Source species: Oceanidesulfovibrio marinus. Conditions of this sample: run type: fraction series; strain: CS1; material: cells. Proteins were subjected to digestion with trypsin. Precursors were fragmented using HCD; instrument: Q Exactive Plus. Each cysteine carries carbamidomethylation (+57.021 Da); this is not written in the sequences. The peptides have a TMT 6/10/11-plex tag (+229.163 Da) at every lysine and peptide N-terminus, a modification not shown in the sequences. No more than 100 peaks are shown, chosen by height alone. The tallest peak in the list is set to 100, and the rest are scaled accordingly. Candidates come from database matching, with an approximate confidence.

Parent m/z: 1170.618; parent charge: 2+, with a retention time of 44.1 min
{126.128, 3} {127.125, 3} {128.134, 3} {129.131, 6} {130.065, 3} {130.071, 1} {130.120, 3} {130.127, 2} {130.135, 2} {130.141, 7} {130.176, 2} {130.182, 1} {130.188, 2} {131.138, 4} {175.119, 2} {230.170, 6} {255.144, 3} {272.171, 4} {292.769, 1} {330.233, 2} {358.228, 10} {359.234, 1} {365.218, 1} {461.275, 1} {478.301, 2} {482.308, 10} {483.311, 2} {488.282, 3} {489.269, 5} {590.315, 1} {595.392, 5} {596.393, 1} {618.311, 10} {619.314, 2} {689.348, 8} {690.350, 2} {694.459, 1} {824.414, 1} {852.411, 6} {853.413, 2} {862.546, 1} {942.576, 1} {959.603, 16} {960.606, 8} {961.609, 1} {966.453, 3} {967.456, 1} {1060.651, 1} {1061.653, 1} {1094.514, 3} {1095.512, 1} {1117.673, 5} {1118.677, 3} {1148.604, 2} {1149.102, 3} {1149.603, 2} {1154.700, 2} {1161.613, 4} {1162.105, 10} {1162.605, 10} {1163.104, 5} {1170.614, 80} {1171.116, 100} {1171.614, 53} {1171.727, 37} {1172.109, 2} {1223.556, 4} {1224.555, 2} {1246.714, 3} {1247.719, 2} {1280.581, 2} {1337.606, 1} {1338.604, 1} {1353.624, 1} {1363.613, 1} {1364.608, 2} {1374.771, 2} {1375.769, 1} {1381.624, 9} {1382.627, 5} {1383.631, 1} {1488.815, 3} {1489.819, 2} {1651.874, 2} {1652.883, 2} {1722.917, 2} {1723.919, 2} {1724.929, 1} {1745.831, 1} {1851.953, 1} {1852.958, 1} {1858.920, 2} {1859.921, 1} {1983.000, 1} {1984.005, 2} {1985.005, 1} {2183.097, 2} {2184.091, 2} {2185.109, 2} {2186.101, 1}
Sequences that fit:
#1 QMEAYNQEGTPPAVLPLPR (99%)
Modifications: only the fixed ones
Formula: C101[13C]4H167N26[15N]O31S
Calculated mass: 2339.2147 Da
Explained intensity: 87%
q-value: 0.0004
Observed mass: 2339.221 Da
Order not shown by the fragments: P12-A13, P16-L17
Fragment matches: 126.128: reporter ion | 127.125: reporter ion | 128.134: reporter ion | 129.131: reporter ion | 130.135: reporter ion | 130.141: reporter ion | 131.138: reporter ion | 175.119: y1 | 230.170: intact tag | 255.144: y2-NH3 | 272.171: y2 | 330.233: a1 | 358.228: b1 | 359.234: b1 13C | 365.218: int PPAV | 461.275: a2 | 478.301: int PPAVL | 482.308: y4 | 483.311: y4 13C | 489.269: b2 | 590.315: a3 | 595.392: y5 | 596.393: y5 13C | 618.311: b3 | 619.314: b3 13C | 689.348: b4 | 690.350: b4 13C | 694.459: y6 | 824.414: a5 | 852.411: b5 | 853.413: b5 13C | 862.546: y8 | 942.576: y9-NH3 | 959.603: y9 | 960.606: y9 13C | 961.609: y9 13C2 | 966.453: b6 | 967.456: b6 13C | 1060.651: y10 | 1061.653: y10 13C | 1094.514: b7 | 1095.512: b7 13C | 1117.673: y11 | 1118.677: y11 13C | 1161.613: p-H2O 2+ | 1162.105: p-NH3 2+ | 1162.605: p-NH3 2+ 13C | 1163.104: p-NH3 2+ 13C2 | 1170.614: p 2+ | 1171.116: p 2+ 13C | 1171.614: p 2+ 13C2 | 1172.109: p 2+ 13C3 | 1223.556: b8 | 1224.555: b8 13C | 1246.714: y12 | 1247.719: y12 13C | 1280.581: b9 | 1353.624: a10 | 1363.613: b10-H2O | 1364.608: b10-NH3 | 1374.771: y13 | 1375.769: y13 13C | 1381.624: b10 | 1382.627: b10 13C | 1383.631: b10 13C2 | 1488.815: y14 | 1489.819: y14 13C | 1651.874: y15 | 1652.883: y15 13C | 1722.917: y16 | 1723.919: y16 13C | 1724.929: y16 13C2 | 1745.831: b14 | 1851.953: y17 | 1852.958: y17 13C | 1858.920: b15 | 1859.921: b15 13C | 1983.000: y18 | 1984.005: y18 13C | 1985.005: y18 13C2